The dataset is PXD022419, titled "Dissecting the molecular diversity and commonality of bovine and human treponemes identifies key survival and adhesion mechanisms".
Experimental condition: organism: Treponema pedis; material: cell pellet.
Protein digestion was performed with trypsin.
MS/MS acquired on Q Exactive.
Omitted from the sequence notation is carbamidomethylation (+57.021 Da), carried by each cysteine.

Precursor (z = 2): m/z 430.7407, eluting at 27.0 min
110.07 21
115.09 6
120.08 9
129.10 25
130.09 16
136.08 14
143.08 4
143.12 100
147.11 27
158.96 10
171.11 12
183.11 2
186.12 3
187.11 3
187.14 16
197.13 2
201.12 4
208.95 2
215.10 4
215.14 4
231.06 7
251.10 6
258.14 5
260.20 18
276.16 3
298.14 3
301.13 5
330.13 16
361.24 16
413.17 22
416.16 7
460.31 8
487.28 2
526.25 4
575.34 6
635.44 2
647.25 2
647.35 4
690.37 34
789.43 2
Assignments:
* 129.10 = y1-H2O
* 130.09 = y1-NH3
* 143.12 = a2
* 147.11 = y1
* 171.11 = b2
* 183.11 = int(VT-H2O)
* 187.11 = int(VD-CO)
* 187.14 = int(TL-CO)
* 197.13 = int(TL-H2O)
* 201.12 = int(VT)
* 215.10 = int(VD)
* 215.14 = int(TL)
* 231.06 = int(DD)
* 258.14 = a3
* 260.20 = y2
* 330.13 = int(VDD)
* 361.24 = y3
* 460.31 = y4
* 575.34 = y5
* 690.37 = y6
* 789.43 = y7
Rank 1: AVDDVTLK (confidence 99%)
Calculated monoisotopic mass: 859.4651 Da
Share of listed intensity explained: 72%
Bonds covered: 7 of 7
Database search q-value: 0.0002
Protein match: Oligopeptide/dipeptide ABC transporter ATP-binding protein (TPE_2510, S5ZQP8)
Precursor neutral mass: 859.467 Da